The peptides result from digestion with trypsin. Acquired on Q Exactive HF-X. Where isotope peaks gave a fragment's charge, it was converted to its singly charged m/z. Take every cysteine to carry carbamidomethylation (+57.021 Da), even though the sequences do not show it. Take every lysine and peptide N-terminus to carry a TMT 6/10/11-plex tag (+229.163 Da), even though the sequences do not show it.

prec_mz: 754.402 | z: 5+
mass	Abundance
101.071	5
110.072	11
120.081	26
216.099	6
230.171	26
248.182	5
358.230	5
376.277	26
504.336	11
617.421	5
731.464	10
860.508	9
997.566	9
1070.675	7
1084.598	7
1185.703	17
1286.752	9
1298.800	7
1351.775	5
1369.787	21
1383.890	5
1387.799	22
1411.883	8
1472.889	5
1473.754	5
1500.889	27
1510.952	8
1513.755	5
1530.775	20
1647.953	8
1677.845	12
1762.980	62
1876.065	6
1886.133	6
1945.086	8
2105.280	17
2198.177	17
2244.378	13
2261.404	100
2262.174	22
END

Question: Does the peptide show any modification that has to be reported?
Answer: Modifications to report: none.

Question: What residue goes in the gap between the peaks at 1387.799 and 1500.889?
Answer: Difference 113.090, in line with leucine or isoleucine (L/I) (residue mass 113.084).

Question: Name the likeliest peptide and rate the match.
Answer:
1) QINQKDTTLFDLSQFGSSNTSHENLQK | 99%

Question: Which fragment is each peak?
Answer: 376.277 -> y1 +K; 504.336 -> y2 +Q; 617.421 -> y3 +L; 731.464 -> y4 +N; 860.508 -> y5 +E; 997.566 -> y6 +H; 1084.598 -> y7 +S; 1473.754 -> y11; 1530.775 -> y12 +G; 1677.845 -> y13 +F; 358.230 -> b1 +Q; 1070.675 -> b5; 1185.703 -> b6 +D; 1286.752 -> b7 +T; 1387.799 -> b8 +T; 1500.889 -> b9 +L; 1647.953 -> b10 +F; 1762.980 -> b11 +D; 1876.065 -> b12 +L; 1513.755 -> y12-NH3; 1369.787 -> b8-H2O; 1945.086 -> b13-H2O; 1472.889 -> a9; 216.099 -> internal SQ; 101.071 -> Q immonium; 110.072 -> H immonium; 120.081 -> F immonium; 230.171 -> tag ion

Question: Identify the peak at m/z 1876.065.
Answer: At m/z 1876.065 the ion is b12, which denotes the first 12 residues (QINQKDTTLFDL), charge 1+.